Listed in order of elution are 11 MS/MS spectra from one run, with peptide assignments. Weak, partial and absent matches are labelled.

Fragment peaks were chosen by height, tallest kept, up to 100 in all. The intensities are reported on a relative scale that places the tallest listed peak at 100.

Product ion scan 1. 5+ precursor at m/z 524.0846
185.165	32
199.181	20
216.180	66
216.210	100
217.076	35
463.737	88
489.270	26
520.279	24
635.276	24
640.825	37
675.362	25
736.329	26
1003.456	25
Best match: IVKDNQIHM[Oxidation]ANLAIIGGHSVN[Deamidated]GVAK
P(correct): 55%
What each peak is:
489.270	y5
675.362	y7
463.737	y10^2+
520.279	y11^2+
640.825	b11^2+
185.165	a2

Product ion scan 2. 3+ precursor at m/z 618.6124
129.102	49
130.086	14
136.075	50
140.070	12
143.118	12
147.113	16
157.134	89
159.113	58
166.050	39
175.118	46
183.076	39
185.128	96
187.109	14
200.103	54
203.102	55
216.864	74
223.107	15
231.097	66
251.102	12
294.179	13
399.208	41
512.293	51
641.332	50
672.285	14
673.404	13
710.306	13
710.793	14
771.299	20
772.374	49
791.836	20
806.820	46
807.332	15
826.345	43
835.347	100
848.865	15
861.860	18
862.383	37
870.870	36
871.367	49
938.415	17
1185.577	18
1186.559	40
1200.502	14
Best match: LASYLTSAESQENQFK and a calcium ion in place of two protons (+37.947 Da), position not fixed by the fragments
P(correct): 40%
What each peak is:
147.113	y1
294.179	y2
710.306	y12^2+
791.836	y13^2+
835.347	y14^2+
870.870	y15^2+
185.128	b2
129.102	y1-H2O
130.086	y1-NH3
826.345	y14-H2O^2+
861.860	y15-H2O^2+
157.134	a2
136.075	imm Y
871.367	y15^2+ isotope

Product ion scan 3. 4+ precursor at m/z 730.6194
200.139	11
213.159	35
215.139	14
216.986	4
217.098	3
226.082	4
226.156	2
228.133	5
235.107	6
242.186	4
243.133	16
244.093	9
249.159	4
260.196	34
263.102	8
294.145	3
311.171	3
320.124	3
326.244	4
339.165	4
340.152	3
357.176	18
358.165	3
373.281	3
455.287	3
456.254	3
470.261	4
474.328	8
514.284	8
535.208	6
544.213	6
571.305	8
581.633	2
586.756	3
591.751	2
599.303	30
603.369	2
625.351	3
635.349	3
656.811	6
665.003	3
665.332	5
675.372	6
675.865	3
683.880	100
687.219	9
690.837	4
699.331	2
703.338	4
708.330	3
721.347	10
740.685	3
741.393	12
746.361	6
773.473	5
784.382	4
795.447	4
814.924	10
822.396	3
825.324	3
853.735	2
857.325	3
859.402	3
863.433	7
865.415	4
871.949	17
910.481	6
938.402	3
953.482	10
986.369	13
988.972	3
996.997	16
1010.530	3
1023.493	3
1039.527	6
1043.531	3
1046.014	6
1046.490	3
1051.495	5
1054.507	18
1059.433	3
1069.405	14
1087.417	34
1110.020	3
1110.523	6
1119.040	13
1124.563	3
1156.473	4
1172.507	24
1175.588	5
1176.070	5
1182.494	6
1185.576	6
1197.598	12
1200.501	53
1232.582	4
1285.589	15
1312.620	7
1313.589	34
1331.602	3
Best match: LVIENLEDSYNFDPKNPTLRGEQAR at M+1
P(correct): 65%
Runners-up: LVIEN[Deamidated]LEDSYNFDPKNPTLRGEQAR (25%)
What each peak is (top candidate):
514.284	y9^2+
571.305	y10^2+
635.349	y11^2+
683.880	y12^2+
456.254	y12^3+
741.393	y13^2+
814.924	y14^2+
871.949	y15^2+
581.633	y15^3+
953.482	y16^2+
996.997	y17^2+
665.003	y17^3+
1054.507	y18^2+
703.338	y18^3+
1119.040	y19^2+
746.361	y19^3+
1175.588	y20^2+
1232.582	y21^2+
213.159	b2
326.244	b3
455.287	b4
1010.530	y9-NH3
1124.563	y10-NH3
675.372	y12-NH3^2+
863.433	y15-NH3^2+
1110.020	y19-H2O^2+
1110.523	y19-NH3^2+
339.165	int(IEN-H2O)
357.176	int(IEN)
470.261	int(IENL)
665.332	y17^3+ isotope

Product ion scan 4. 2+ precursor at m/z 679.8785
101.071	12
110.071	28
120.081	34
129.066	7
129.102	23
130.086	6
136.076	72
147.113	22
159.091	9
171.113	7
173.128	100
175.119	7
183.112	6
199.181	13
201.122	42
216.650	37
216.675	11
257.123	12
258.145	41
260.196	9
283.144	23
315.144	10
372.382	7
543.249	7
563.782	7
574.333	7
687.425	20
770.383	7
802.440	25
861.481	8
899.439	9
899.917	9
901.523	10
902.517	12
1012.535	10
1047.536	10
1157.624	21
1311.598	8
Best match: SLGAQVDLWQIK at M+1
P(correct): 99%
Bond coverage: 8 of 11
What each peak is:
147.113	y1
260.196	y2
574.333	y4
687.425	y5
802.440	y6
901.523	y7
1157.624	y10
201.122	b2
258.145	b3
129.102	y1-H2O
130.086	y1-NH3
1012.535	y8-NH3
183.112	b2-H2O
173.128	a2
129.066	int(GA)
171.113	int(LG)
257.123	int(GAQ)
315.144	int(WQ)
101.071	imm Q
159.091	imm W

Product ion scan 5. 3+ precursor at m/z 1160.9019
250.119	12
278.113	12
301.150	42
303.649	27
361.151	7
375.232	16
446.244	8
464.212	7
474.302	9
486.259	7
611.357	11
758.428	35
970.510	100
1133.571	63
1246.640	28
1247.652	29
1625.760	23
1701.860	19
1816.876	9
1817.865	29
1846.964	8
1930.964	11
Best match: SVNYTATQLENTIDLN[Deamidated]GNGNLIYPDFHVSIR at M+1
P(correct): 70%
Runners-up: SVNYTATQLEN[Deamidated]TIDLNGNGNLIYPDFHVSIR at M+1 (5%); SVNYTATQLENTIDLNGN[Deamidated]GNLIYPDFHVSIR at M+1 (5%)
What each peak is (top candidate):
375.232	y3
474.302	y4
611.357	y5
758.428	y6
970.510	y8
1133.571	y9
1246.640	y10
1701.860	y15
1816.876	y16
301.150	b3
464.212	b4
1817.865	b17-H2O
250.119	int(NY-CO)
278.113	int(NY)
1247.652	y10 isotope

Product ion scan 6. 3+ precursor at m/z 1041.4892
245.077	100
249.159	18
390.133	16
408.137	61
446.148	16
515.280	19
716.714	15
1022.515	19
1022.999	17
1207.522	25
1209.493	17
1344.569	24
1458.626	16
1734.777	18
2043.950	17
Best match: EDYINDTDIPVLYLLHGMGGNENSWQK at M+1
P(correct): 50%
Runners-up: EDYIN[Deamidated]DTDIPVLYLLHGMGGNENSWQK (5%)
What each peak is (top candidate):
1207.522	y11
1344.569	y12
245.077	b2
408.137	b3
390.133	b3-H2O
446.148	int(NDTD)

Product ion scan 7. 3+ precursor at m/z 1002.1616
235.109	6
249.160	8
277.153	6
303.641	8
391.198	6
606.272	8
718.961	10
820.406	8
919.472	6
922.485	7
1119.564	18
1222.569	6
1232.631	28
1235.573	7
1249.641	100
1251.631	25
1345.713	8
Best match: YLNPPETTN[Deamidated]FGIM[Oxidation]FLPTEGLYSEVVR
P(correct): 30%
Runners-up: YLNPPETTNFGIM[Oxidation]FLPTEGLYSEVVR at M+1 (25%)
What each peak is (top candidate):
922.485	y8
1249.641	y11
277.153	b2
391.198	b3
1235.573	b11
1232.631	y11-NH3
1345.713	y12-NH3
820.406	y14-NH3^2+
249.160	a2

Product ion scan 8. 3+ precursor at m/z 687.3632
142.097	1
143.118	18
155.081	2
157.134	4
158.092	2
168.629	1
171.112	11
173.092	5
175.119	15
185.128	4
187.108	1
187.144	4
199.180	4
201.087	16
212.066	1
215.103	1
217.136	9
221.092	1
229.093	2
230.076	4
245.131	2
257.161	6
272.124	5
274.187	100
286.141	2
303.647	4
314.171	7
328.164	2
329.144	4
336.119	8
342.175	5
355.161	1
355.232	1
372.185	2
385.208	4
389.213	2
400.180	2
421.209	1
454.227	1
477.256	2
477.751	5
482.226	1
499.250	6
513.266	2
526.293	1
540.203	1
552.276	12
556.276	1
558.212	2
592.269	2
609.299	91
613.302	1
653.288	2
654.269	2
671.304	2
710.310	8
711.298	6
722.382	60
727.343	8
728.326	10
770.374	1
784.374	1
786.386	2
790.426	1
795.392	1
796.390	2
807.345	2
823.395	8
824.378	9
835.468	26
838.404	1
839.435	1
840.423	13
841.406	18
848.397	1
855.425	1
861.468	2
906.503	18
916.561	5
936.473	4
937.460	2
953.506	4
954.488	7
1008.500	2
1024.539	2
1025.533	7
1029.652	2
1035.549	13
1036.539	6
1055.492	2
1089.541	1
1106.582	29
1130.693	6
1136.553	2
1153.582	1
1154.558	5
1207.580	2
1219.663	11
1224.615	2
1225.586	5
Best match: AVDNVN[Deamidated]NIIAEALIGYDVR
P(correct): 65%
Runners-up: AVDNVNN[Deamidated]IIAEALIGYDVR (35%)
What each peak is (top candidate):
175.119	y1
274.187	y2
389.213	y3
552.276	y4
609.299	y5
722.382	y6
835.468	y7
906.503	y8
1035.549	y9
1106.582	y10
1219.663	y11
171.112	b2
286.141	b3
400.180	b4
499.250	b5
728.326	b7
841.406	b8
954.488	b9
1025.533	b10
1154.558	b11
158.092	y1-NH3
257.161	y2-NH3
372.185	y3-NH3
592.269	y5-NH3
482.226	b5-NH3
710.310	b7-H2O
711.298	b7-NH3
823.395	b8-H2O
824.378	b8-NH3
936.473	b9-H2O
937.460	b9-NH3
1008.500	b10-NH3
1136.553	b11-H2O
1207.580	b12-H2O
143.118	a2
157.134	int(IA-CO)
173.092	int(AE-CO)
185.128	int(IA)
187.108	int(VD-CO)
201.087	int(AE)
215.103	int(VD)
221.092	int(GY)
230.076	int(DN)
272.124	int(AEA)
314.171	int(IAE)
329.144	int(VDN)
336.119	int(GYD)
355.232	int(ALIG)
385.208	int(IAEA)

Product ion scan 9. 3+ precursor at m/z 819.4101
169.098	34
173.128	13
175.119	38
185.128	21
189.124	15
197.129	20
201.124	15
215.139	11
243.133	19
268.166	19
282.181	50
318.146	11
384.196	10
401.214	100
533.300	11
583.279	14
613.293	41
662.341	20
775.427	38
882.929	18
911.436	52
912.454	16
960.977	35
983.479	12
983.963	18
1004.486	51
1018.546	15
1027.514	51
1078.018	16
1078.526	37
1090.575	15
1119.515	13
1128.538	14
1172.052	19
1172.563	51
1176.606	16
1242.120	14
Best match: ISTFSVGPDRDQTNILESVWGL with a sodium ion in place of a proton (+21.982 Da); the site is not settled
P(correct): 40%
What each peak is:
189.124	y2
882.929	y15^2+
911.436	y16^2+
960.977	y17^2+
1004.486	y18^2+
1078.018	y19^2+
1128.538	y20^2+
1172.052	y21^2+
201.124	b2
983.479	b18-NH3^2+
173.128	a2
1078.526	y19^2+ isotope
1172.563	y21^2+ isotope

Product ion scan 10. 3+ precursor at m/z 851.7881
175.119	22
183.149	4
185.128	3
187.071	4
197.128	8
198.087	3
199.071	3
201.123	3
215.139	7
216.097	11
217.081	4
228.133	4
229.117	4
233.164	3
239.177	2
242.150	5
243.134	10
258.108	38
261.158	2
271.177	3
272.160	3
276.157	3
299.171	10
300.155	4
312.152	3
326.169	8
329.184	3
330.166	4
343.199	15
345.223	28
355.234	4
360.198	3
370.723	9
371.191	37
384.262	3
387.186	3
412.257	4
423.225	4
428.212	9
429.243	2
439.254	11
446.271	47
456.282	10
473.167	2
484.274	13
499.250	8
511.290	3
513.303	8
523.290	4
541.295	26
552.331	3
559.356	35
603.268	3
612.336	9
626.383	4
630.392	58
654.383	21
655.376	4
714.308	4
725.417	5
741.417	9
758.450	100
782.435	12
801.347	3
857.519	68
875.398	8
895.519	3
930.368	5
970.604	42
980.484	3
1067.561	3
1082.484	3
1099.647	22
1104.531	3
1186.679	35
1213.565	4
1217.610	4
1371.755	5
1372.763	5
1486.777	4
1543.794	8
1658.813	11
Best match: AGEIIGIAGIDGN[Deamidated]GQSELVQAITGLR
P(correct): 98%
Bond coverage: 21 of 25
What each peak is:
175.119	y1
345.223	y3
446.271	y4
559.356	y5
630.392	y6
758.450	y7
857.519	y8
970.604	y9
1099.647	y10
1186.679	y11
1371.755	y13
1486.777	y14
1543.794	y15
1658.813	y16
258.108	b3
371.191	b4
484.274	b5
541.295	b6
654.383	b7
725.417	b8
782.435	b9
895.519	b10
1067.561	b12
271.177	y2-NH3
429.243	y4-NH3
741.417	y7-NH3
370.723	y7-H2O^2+
523.290	b6-H2O
343.199	a4
456.282	a5
513.303	a6
626.383	a7
185.128	int(IA)
187.071	int(GE)
197.128	int(IT-H2O)
198.087	int(QS-H2O)
199.071	int(SE-H2O)
201.123	int(ID-CO)
215.139	int(IT)
216.097	int(QS)
217.081	int(SE)
228.133	int(VQ)
229.117	int(ID)
242.150	int(GIA)
243.134	int(EI)
272.160	int(ITG)
299.171	int(VQA)
300.155	int(GEI)
330.166	int(SEL)
355.234	int(IGIA)
412.257	int(LVQA)
1372.763	y13 isotope

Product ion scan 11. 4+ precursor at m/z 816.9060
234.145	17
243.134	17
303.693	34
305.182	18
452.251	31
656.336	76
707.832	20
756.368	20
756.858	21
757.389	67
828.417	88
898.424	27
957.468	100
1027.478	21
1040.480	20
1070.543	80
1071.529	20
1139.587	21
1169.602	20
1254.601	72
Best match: VSAE[Methyl]RDPEQIDWAADGVEIVLEATGFFASK
P(correct): 15%
Runners-up: VSAERDPE[Methyl]QIDWAADGVEIVLEATGFFASK (15%); VSAERD[Methyl]PEQIDWAADGVEIVLEATGFFASK (5%)
What each peak is (top candidate):
234.145	y2
305.182	y3
452.251	y4
656.336	y6
757.389	y7
828.417	y8
957.468	y9
1070.543	y10
1169.602	y11
898.424	b8
1139.587	b10
1254.601	b11
756.368	b13^2+
243.134	int(EI)

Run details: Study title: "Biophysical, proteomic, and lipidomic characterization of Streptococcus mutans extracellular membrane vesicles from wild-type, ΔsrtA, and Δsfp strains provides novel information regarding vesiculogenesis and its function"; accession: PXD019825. The origin of the sample is Streptococcus mutans serotype C. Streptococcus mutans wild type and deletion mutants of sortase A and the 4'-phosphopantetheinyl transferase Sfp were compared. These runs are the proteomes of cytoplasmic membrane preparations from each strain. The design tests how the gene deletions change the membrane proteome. Experimental condition: material: cytoplasmic membrane; medium: Terleckyj defined medium; genotype: sfp deletion. Digestion was done with trypsin. The instrument was Q Exactive HF.